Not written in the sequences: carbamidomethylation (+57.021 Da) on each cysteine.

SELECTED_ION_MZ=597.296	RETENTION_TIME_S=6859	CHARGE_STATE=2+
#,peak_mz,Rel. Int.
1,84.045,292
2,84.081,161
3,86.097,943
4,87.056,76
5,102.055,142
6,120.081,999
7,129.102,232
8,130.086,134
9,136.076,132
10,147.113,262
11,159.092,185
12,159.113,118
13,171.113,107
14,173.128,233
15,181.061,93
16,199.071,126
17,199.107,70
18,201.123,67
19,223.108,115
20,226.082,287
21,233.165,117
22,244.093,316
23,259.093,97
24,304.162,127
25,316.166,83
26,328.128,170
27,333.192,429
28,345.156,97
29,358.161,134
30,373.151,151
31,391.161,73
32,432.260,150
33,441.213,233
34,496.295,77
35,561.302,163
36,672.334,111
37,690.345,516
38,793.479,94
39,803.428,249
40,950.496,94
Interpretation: ENFIEEVWK (0.99)
Modifications: none
Formula: C56H80N12O17
Explained intensity: 76%
Bond coverage: 7 of 8
Measured neutral mass: 1192.577 Da
Stretches of unproven order: E1-N2
Assignments: y1 (147.11), y2 (333.19), y3 (432.26), y4 (561.30), y5 (690.35), y6 (803.43), y7 (950.50), b2 (244.09), b3 (391.16), y1-H2O (129.10), y1-NH3 (130.09), y2-NH3 (316.17), y5-H2O (672.33), b2-H2O (226.08), b3-H2O (373.15), a1 (102.06), int(EE) (259.09), int(EEV) (358.16), imm. E-H2O (84.05), imm. K-NH3 (84.08), imm. L/I (86.10), imm. N (87.06), imm. F (120.08), imm. W (159.09)

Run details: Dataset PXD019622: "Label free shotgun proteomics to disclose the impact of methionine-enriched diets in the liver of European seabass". Origin (species): Dicentrarchus labrax. enzyme=trypsin. Acquired on Q Exactive.